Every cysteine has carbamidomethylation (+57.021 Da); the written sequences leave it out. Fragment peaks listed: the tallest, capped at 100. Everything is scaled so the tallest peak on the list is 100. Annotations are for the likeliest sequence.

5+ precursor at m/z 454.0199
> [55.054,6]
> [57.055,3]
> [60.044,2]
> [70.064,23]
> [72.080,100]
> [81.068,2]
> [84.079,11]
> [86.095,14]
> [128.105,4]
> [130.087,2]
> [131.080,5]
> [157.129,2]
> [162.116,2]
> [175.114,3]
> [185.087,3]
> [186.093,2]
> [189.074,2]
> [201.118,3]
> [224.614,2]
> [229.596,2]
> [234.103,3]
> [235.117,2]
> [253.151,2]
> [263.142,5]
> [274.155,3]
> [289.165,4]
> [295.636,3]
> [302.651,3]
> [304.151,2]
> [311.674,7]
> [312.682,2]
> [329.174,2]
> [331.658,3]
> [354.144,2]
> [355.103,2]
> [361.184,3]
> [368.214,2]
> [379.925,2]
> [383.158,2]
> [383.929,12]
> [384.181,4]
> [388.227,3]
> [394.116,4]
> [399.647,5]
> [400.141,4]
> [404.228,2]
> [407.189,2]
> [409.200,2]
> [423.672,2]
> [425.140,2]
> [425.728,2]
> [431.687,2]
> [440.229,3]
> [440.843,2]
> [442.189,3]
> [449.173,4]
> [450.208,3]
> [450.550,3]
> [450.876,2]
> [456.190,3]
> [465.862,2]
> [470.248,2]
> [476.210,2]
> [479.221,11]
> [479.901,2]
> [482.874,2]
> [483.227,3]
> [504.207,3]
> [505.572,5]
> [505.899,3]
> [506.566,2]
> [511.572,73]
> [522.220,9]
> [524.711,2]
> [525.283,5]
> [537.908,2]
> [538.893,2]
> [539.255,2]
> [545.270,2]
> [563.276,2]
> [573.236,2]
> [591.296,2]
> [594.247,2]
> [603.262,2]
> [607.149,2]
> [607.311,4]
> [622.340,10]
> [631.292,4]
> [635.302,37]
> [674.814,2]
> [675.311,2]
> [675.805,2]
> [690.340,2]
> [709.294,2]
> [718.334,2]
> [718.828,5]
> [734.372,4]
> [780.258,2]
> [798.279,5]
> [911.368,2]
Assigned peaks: no assignments
Best hit: not identified
Precursor neutral mass: 2265.063 Da

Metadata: Biological source: Morus alba. Sample details: material: suspension culture cells; extract: total protein, phenol extraction, tryptic digest. Digested with trypsin. Recorded with CID fragmentation (instrument: 6550 iFunnel Q-TOF LC/MS).